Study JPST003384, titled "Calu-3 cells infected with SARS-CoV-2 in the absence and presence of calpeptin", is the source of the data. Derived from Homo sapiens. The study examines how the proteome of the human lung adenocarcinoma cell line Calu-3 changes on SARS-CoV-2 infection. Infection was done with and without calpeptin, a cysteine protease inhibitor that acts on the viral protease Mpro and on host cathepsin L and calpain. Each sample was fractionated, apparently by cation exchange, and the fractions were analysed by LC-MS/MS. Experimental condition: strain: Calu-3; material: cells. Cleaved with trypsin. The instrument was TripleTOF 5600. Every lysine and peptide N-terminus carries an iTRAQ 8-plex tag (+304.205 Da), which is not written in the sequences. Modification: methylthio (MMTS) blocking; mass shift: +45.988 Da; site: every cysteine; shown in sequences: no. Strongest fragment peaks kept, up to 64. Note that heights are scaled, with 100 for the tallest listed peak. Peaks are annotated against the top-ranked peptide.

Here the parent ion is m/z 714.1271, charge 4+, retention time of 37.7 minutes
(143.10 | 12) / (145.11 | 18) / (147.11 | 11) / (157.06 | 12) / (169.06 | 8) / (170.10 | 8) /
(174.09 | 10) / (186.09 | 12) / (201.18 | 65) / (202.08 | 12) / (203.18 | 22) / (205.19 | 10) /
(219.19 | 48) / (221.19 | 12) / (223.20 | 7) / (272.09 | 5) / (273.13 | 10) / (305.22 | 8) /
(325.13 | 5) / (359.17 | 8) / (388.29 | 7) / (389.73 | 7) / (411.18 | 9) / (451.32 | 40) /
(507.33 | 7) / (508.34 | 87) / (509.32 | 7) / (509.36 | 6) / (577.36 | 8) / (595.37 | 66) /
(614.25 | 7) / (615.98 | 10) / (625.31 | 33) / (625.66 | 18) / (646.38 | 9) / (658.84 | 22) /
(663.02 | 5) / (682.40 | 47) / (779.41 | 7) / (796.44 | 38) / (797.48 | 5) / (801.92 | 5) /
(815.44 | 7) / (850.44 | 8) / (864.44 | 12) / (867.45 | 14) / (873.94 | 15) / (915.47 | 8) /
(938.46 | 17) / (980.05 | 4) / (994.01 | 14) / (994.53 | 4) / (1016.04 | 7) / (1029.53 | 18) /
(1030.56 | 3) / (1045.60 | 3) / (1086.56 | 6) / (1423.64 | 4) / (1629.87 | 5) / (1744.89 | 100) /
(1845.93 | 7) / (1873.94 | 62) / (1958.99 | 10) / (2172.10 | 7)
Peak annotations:
451.32	y1 +K
508.34	y2 +G
595.37	y3 +S
682.40	y4 +S
796.44	y5 +N
658.84	b8^2
1629.87	b11 +ELA
815.44	b11^2
1744.89	b12 +D
1873.94	b13 +E
625.31	b13^3
994.01	b14^2 +I
663.02	b14^3
1029.53	b15^2 +A
2172.10	b16 +N
1086.56	b16^2
577.36	y3-H2O
779.41	y5-NH3
864.44	b12-NH3^2
1845.93	a13
174.09	int(NS-CO)
202.08	int(NS)
305.22	intact tag
Interpretation: RQAQQERDELADEIANSSGK (0.99)
Modified residues: only the fixed ones | Formula: C103[13C]14H197N37[15N]2O43 | Monoisotopic mass: 2852.4838 Da | Precursor mass error: -1.6 ppm | Share of listed intensity explained: 57% | Bonds covered: 10 of 19 | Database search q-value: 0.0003 | Taxon: Homo sapiens